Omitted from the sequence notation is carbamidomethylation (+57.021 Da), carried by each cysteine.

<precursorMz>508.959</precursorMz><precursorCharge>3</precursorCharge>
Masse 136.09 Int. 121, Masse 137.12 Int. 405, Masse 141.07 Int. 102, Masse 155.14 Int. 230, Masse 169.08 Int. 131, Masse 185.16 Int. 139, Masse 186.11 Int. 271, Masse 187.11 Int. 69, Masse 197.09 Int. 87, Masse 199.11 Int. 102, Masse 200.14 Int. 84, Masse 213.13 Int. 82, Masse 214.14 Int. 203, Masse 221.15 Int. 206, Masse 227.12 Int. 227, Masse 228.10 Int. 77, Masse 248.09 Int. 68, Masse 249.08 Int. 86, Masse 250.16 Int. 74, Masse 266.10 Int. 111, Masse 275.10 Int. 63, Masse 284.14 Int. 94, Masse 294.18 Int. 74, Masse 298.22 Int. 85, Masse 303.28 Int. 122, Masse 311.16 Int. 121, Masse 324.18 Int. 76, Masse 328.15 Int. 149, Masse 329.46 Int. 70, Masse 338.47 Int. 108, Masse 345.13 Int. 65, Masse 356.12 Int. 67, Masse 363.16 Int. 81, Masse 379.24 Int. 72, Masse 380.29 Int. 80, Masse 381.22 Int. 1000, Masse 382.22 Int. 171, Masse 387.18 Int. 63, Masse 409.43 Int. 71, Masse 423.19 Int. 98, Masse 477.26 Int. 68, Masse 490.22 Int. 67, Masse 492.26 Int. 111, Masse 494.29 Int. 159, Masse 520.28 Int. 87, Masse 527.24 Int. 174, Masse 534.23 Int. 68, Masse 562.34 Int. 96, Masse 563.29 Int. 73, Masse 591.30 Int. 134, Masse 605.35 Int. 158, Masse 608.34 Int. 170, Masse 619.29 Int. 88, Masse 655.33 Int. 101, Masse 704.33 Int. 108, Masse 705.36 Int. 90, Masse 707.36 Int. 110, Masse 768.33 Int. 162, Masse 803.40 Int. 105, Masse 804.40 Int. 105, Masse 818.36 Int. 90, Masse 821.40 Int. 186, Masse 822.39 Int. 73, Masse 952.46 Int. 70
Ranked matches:
1. IK[Label:13C(6)15N(2)]EEPVNVNIPEK[Label:13C(6)15N(2)] (prob. 99%)
PTMs: a heavy SILAC label on K2 and a heavy SILAC label on K13
Molecular formula: C55[13C]12H113N13[15N]4O22
Protein match: Lysine-specific demethylase RSBN1L (RSBN1L, Q6PCB5)
Residues: 762-774
Protein's organism: Homo sapiens
Neutral mass: 1523.855 Da
Residues whose order the peaks leave open: I1-E3, E4-P5
What each peak is:
| m/z | ion |
|---|---|
| 137.12 | y1-H2O |
| 155.14 | y1 |
| 266.10 | y2-H2O |
| 284.14 | y2 |
| 303.28 | b5++ |
| 363.16 | y3-H2O |
| 379.24 | b3 |
| 381.22 | y3 |
| 382.22 | y3 isotope |
| 477.26 | y4-NH3 |
| 490.22 | b4-H2O |
| 494.29 | y4 |
| 591.30 | y5-NH3 |
| 605.35 | b5 |
| 608.34 | y5 |
| 704.33 | b6 |
| 707.36 | y6 |
| 803.40 | y7-H2O |
| 818.36 | b7 |
| 821.40 | y7 |
| 822.39 | y7 isotope |

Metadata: Sample source (organism): Homo sapiens. Measured on Orbitrap Fusion. Fragment m/z values are accurate only to about 0.5.